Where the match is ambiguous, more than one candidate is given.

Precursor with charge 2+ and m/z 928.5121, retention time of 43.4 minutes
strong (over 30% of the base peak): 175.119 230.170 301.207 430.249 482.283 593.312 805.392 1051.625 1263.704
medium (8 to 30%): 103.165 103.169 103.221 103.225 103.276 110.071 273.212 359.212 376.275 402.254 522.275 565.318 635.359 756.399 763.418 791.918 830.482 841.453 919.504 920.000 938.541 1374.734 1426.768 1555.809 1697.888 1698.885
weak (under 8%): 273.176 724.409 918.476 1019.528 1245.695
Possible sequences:
1. [TMT6plex]-AEYPDITIIEHAVR, secure
Modified residues: a TMT 6/10/11-plex tag on the N-terminus
Molecular formula: C81[13C]4H135N20[15N]O25
Precursor mass error: +2.9 ppm
Matched intensity: 79%
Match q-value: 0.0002
Protein: Indolepyruvate ferredoxin oxidoreductase (DQK91_13380, A0A6P1ZF46)
Measured neutral mass: 1855.010 Da
Peak assignments: 430.249 = b2, 593.312 = b3, 230.170 = tag ion, 1263.704 = y11, 482.283 = y4, 175.119 = y1, 805.392 = b5, 301.207 = b1, 1051.625 = y9, 920.000 = precursor-NH3 2+, 565.318 = a3, 1374.734 = b10, 1426.768 = y12, 919.504 = precursor-H2O 2+, 273.212 = a1, 791.918 = b12 2+, 402.254 = a2, 110.071 = imm H, 756.399 = b11 2+, 1555.809 = y13, 938.541 = y8, 841.453 = b13 2+, 918.476 = b6, 1245.695 = b9, 724.409 = y6, 1019.528 = b7

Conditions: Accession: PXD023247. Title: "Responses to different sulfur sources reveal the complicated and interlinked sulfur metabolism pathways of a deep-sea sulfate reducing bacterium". organism=Oceanidesulfovibrio marinus. The sample: run type: fraction series; strain: CS1; material: cells. The peptides result from digestion with trypsin. The measurements used Q Exactive Plus as the mass spectrometer and HCD for fragmentation.